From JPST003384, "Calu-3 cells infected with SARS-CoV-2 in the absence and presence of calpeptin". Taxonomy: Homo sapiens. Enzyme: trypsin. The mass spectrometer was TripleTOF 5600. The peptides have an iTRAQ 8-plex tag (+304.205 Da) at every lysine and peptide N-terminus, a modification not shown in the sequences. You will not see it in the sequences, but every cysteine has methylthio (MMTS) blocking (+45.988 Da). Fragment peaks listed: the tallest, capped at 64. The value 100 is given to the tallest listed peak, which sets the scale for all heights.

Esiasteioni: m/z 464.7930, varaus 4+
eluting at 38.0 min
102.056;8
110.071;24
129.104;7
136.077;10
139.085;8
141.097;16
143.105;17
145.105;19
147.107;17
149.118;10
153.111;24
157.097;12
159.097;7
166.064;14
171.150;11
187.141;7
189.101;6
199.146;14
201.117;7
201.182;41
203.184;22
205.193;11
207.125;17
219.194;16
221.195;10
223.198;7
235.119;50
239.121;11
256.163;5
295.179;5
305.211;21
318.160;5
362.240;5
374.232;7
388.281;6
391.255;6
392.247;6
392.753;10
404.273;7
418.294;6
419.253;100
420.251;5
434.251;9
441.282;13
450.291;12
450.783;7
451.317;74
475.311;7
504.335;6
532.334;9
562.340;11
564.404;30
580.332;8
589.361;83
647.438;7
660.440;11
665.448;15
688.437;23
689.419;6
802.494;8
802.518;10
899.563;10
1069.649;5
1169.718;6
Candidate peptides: {"NLGVVVAPHTLK": "confident"}
Monoisotopic mass: 1855.1505 Da; Mass error: -4.1 ppm; From protein: Large ribosomal subunit protein bL9m (MRPL9, Q9BYD2); Position in protein: 196-207
Marked peaks:
- imm. H, 110.071
- internal GV-CO, 129.104
- internal GV, 157.097
- internal VV-CO, 171.150
- internal VV, 199.146
- internal PH-CO, 207.125
- internal PH, 235.119
- internal GVV, 256.163
- tag ion, 305.211
- a1+, 391.255
- y4-H2O++, 392.753
- b1+, 419.253
- y5-H2O++, 441.282
- y5++, 450.291
- y1+, 451.317
- a2+, 504.335
- b2+, 532.334
- y2+, 564.404
- b3+, 589.361
- y3-H2O+, 647.438
- y3+, 665.448
- b4+, 688.437
- y4+, 802.518
- y5+, 899.563
- y7+, 1069.649